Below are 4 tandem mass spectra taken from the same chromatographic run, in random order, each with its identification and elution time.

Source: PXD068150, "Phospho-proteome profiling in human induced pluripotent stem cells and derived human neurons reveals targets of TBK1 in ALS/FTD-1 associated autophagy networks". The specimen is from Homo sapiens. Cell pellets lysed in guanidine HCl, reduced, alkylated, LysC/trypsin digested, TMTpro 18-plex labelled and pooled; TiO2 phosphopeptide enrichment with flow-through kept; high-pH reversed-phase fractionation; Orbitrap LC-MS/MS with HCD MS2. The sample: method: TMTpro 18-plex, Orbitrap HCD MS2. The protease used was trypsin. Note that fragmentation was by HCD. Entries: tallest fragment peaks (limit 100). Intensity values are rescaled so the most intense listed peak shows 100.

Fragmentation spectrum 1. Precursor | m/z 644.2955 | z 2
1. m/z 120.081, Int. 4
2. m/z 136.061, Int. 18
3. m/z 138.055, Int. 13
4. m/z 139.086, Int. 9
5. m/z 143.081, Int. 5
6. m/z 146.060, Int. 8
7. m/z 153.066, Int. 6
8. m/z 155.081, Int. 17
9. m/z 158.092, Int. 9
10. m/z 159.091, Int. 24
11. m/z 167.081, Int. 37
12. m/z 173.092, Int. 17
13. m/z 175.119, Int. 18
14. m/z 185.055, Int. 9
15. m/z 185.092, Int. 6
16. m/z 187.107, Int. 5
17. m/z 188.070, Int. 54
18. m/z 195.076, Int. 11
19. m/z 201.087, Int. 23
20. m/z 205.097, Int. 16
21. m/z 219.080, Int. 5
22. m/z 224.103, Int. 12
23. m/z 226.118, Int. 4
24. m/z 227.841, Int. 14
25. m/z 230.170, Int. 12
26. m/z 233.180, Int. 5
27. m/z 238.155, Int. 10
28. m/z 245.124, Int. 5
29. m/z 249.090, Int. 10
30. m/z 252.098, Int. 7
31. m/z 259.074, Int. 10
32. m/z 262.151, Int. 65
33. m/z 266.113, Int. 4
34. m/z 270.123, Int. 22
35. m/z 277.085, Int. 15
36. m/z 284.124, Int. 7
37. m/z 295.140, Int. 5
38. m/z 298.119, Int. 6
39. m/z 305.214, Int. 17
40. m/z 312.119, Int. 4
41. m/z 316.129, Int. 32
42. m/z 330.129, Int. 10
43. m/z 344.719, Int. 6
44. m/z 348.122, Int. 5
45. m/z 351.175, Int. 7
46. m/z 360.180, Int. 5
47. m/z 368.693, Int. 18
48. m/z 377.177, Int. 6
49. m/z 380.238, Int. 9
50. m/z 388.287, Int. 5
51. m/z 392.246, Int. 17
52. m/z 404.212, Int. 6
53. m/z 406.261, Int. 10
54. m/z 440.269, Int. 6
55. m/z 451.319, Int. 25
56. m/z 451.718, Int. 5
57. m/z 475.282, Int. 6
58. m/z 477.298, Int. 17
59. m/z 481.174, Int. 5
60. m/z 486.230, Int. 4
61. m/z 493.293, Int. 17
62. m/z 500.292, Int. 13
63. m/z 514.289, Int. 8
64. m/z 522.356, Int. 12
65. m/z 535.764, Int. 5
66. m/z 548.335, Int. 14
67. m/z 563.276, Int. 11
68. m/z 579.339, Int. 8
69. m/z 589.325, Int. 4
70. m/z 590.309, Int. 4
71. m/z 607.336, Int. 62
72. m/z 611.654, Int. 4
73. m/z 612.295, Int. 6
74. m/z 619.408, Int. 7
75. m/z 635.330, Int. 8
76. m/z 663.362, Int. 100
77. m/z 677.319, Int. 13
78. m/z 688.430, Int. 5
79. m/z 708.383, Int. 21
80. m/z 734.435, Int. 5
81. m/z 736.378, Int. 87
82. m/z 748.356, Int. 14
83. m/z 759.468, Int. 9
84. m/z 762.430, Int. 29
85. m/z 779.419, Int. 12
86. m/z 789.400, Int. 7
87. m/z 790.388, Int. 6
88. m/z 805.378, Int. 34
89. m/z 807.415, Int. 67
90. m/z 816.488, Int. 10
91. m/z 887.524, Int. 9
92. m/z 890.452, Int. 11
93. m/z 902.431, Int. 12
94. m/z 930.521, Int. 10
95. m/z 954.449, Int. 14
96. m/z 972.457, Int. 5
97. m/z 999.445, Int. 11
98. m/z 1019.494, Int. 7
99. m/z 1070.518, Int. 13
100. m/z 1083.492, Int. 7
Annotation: 205.097 y1 +W, 481.174 y3 +M(ox)E, 392.246 b1 +(tmtpro)-S, 493.293 b2 +T, 607.336 b3 +N, 736.378 b4 +E, 807.415 b5 +A, 954.449 b6 +M(ox), 1083.492 b7 +E, 316.129 y2-H2O, 475.282 b2-H2O, 589.325 b3-H2O, 590.309 b3-NH3, 789.400 b5-H2O, 790.388 b5-NH3, 890.452 b6-CH4SO, 1019.494 b7-CH4SO, 579.339 a3, 708.383 a4, 779.419 a5, 612.295 parent-CH4SO++, 348.122 int. EAM(ox), 159.091 immonium W, 305.214 cleaved tag
Peptide: (tmtpro)-STNEAM(ox)EW
Conf.: 99%
Also possible: n/a
Recorded at 124.7 min

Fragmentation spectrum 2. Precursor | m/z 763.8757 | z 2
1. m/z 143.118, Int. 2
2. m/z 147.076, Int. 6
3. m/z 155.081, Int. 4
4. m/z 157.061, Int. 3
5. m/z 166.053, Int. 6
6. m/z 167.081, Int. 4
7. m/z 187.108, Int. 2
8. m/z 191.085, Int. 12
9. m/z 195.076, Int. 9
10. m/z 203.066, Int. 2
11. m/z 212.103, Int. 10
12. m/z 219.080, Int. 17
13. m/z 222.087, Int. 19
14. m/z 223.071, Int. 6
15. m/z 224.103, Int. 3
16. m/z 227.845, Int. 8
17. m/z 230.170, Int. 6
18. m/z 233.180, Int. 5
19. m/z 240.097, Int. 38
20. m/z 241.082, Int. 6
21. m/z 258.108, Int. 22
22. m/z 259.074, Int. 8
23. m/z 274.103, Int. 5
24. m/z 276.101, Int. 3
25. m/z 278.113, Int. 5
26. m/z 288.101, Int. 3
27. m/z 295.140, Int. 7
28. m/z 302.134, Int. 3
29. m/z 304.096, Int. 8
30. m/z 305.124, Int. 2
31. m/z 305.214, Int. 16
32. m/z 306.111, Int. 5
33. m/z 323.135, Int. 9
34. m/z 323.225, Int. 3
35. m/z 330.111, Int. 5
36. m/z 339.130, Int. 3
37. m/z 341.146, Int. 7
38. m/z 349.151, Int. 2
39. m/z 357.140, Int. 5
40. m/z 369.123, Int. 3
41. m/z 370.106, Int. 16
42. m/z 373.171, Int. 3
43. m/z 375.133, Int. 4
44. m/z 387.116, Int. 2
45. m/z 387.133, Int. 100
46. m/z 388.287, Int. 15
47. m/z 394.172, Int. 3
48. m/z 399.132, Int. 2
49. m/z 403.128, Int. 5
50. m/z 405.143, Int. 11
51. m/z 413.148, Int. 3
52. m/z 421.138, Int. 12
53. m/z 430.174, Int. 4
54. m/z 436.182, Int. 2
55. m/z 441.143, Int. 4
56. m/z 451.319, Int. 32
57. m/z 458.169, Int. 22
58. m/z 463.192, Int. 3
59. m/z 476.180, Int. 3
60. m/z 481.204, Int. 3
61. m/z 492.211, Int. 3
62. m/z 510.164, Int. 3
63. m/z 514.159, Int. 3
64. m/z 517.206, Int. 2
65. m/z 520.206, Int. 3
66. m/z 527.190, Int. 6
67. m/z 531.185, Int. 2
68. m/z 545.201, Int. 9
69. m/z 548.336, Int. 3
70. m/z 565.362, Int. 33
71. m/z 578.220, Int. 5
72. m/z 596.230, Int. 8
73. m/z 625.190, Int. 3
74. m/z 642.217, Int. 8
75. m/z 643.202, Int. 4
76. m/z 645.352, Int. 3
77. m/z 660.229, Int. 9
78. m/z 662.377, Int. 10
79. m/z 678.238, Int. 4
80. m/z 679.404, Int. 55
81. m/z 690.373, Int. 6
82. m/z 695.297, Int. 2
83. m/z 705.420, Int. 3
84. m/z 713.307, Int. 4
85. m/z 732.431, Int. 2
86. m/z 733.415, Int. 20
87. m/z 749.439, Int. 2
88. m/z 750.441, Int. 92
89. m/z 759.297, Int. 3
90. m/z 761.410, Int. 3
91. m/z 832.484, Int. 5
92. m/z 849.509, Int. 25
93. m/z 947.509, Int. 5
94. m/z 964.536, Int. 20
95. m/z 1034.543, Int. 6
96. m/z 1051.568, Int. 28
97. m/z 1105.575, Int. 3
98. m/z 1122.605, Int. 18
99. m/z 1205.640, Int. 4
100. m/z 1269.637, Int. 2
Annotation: 451.319 y1 +K(tmtpro), 565.362 y2 +N, 679.404 y3 +N, 750.441 y4 +A, 849.509 y5 +V, 964.536 y6 +D, 1051.568 y7 +S, 1122.605 y8 +A, 1269.637 y9 +M(ox), 258.108 b2 +EQ, 405.143 b3 +M(ox), 476.180 b4 +A, 678.238 b6 +SD, 548.336 y2-NH3, 662.377 y3-NH3, 732.431 y4-H2O, 733.415 y4-NH3, 832.484 y5-NH3, 947.509 y6-NH3, 1034.543 y7-NH3, 1105.575 y8-NH3, 1205.640 y9-CH4SO, 240.097 b2-H2O, 241.082 b2-NH3, 341.146 b3-CH4SO, 387.133 b3-H2O, 458.169 b4-H2O, 545.201 b5-H2O, 660.229 b6-H2O, 713.307 b7-CH4SO, 759.297 b7-H2O, 191.085 int. M(ox)A-CO, 203.066 int. SD, 219.080 int. M(ox)A, 274.103 int. ASD, 276.101 int. QM(ox), 288.101 int. M(ox)AS-H2O, 302.134 int. SDV, 306.111 int. M(ox)AS, 373.171 int. ASDV, 421.138 int. M(ox)ASD, 305.214 cleaved tag
Peptide: EQM(ox)ASDVANNK(tmtpro)
Conf.: 99%
Also possible: n/a
Recorded at 76.4 min

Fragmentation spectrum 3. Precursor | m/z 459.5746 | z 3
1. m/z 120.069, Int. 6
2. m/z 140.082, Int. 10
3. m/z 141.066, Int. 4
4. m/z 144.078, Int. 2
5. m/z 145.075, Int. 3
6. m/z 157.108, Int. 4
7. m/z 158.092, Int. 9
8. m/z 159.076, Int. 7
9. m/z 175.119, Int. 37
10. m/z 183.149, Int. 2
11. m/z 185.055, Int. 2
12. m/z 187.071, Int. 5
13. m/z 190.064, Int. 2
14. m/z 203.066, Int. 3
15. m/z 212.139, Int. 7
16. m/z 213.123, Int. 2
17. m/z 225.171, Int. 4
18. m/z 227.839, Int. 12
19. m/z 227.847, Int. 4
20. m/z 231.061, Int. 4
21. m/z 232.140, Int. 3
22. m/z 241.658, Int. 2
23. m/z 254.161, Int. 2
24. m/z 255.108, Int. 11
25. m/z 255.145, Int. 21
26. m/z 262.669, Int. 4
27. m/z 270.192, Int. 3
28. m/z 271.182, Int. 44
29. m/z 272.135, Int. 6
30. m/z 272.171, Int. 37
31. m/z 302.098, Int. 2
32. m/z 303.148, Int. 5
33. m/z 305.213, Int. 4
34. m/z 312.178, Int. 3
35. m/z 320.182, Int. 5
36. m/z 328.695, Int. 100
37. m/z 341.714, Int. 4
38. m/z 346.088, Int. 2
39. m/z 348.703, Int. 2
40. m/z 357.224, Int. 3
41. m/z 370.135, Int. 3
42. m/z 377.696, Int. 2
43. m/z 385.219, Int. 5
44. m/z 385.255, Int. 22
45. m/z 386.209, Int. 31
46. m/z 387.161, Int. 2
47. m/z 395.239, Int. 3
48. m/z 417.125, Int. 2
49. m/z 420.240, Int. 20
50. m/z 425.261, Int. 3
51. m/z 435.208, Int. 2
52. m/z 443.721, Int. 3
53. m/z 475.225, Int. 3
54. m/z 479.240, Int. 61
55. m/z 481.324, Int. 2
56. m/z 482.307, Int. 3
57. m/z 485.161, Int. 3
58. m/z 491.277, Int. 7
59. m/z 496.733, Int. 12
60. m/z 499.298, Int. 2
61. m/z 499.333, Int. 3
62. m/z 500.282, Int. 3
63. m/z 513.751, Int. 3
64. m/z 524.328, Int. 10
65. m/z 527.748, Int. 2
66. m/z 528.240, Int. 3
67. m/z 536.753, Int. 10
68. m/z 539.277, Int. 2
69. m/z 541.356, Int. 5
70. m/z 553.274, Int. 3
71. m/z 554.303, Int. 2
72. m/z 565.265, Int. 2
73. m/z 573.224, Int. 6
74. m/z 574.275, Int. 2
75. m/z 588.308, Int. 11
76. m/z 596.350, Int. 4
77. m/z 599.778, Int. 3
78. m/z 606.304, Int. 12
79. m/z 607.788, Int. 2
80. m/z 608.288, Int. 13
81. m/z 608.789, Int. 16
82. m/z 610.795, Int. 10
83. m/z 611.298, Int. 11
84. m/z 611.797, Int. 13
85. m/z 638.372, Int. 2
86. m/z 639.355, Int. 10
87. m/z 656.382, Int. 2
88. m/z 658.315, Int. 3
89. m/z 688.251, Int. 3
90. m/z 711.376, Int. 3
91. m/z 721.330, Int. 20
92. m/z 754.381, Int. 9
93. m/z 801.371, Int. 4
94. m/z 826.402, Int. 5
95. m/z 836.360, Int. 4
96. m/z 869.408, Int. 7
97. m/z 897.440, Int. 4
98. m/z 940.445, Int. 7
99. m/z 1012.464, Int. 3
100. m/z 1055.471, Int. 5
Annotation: 175.119 y1 +R, 272.171 y2 +P, 385.255 y3 +I, 541.356 y4 +R, 271.182 y4++, 656.382 y5 +D, 328.695 y5++, 386.209 y6++ +D, 443.721 y7++ +D, 479.240 y8++ +A, 420.240 b1 +(tmtpro)-N(deam), 491.277 b2 +A, 606.304 b3 +D, 721.330 b4 +D, 836.360 b5 +D, 496.733 b6++ +R, 553.274 b7++ +I, 157.108 y1-H2O, 158.092 y1-NH3, 254.161 y2-H2O, 255.145 y2-NH3, 524.328 y4-NH3, 262.669 y4-NH3++, 638.372 y5-H2O, 639.355 y5-NH3, 320.182 y5-NH3++, 754.381 y6-NH3, 377.696 y6-NH3++, 869.408 y7-NH3, 435.208 y7-NH3++, 940.445 y8-NH3, 159.076 int. AD-CO, 187.071 int. AD, 203.066 int. DD-CO, 231.061 int. DD, 270.192 int. RI, 272.135 int. DR, 302.098 int. ADD, 346.088 int. DDD, 385.219 int. DRI, 387.161 int. DDR, 417.125 int. ADDD, 305.213 cleaved tag
Peptide: (tmtpro)-N(deam)ADDDRIPR
Conf.: 99%
Also possible: n/a
Recorded at 86.6 min

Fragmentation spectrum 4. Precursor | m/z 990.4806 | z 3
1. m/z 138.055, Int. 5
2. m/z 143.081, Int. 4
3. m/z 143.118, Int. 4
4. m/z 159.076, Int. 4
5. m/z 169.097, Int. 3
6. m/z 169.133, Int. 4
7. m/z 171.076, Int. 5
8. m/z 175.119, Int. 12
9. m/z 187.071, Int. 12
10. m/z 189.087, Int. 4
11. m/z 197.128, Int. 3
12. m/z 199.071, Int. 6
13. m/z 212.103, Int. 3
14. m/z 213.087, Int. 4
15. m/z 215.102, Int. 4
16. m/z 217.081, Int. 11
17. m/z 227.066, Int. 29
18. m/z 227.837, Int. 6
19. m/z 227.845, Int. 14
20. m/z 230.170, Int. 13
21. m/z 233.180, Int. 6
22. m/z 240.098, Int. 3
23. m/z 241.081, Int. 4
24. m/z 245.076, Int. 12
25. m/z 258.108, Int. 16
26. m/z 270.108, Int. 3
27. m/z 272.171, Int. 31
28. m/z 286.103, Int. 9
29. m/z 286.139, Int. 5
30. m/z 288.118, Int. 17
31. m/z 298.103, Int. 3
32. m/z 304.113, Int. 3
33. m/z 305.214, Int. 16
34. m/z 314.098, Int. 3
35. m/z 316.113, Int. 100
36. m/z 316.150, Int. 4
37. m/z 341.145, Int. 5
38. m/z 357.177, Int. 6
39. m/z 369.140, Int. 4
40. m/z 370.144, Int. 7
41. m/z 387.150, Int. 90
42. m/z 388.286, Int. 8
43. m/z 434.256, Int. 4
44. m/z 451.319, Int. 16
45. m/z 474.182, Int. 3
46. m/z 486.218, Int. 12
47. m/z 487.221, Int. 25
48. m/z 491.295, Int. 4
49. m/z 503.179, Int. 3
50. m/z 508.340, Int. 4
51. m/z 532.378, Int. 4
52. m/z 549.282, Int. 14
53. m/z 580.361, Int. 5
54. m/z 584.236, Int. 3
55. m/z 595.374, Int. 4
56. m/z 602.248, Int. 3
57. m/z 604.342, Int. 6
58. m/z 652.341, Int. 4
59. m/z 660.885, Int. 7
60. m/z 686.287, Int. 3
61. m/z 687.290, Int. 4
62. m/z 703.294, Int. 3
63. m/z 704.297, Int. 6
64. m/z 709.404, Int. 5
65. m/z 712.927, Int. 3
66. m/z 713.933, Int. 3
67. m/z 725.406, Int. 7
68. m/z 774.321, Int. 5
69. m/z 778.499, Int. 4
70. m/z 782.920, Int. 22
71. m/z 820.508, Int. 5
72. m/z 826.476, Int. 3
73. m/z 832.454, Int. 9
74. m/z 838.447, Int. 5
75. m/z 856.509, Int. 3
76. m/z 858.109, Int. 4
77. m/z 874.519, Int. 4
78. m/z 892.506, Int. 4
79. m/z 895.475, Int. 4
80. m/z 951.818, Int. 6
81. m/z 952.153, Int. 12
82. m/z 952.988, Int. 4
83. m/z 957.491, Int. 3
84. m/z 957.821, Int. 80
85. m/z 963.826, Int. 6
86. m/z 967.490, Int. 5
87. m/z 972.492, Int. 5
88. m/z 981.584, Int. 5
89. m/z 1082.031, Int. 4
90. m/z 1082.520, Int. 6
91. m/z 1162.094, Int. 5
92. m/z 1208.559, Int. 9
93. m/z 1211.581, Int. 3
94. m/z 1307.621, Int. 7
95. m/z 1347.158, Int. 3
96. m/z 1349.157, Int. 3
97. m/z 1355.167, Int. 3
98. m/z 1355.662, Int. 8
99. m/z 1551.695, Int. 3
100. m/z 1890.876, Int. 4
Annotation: 451.319 y1 +K(tmtpro), 580.361 y2 +E, 709.404 y3 +E, 838.447 y4 +E, 967.490 y5 +E, 1082.520 y6 +D, 434.256 b1 +(tmtpro)-E, 549.282 b2 +D, 981.584 b3 +K(tmtpro), 491.295 b3++, 604.342 b5++ +PE, 660.885 b6++ +I, 725.406 b7++ +E, 782.920 b8++ +D, 832.454 b9++ +V, 1208.559 y8-H3PO4, 1307.621 y9-H3PO4, 1551.695 y11-H3PO4, 1890.876 y14-H3PO4, 1162.094 y15-H3PO4++, 895.475 b11-H3PO4++, 952.988 b12-H3PO4++, 1082.031 b14-H3PO4++, 957.821 parent-H3PO4+++, 305.214 cleaved tag
Peptide: (tmtpro)-EDK(tmtpro)PEIEDVGS(ph)DEEEEK(tmtpro)
Conf.: 99%
Also possible: n/a
Recorded at 137.8 min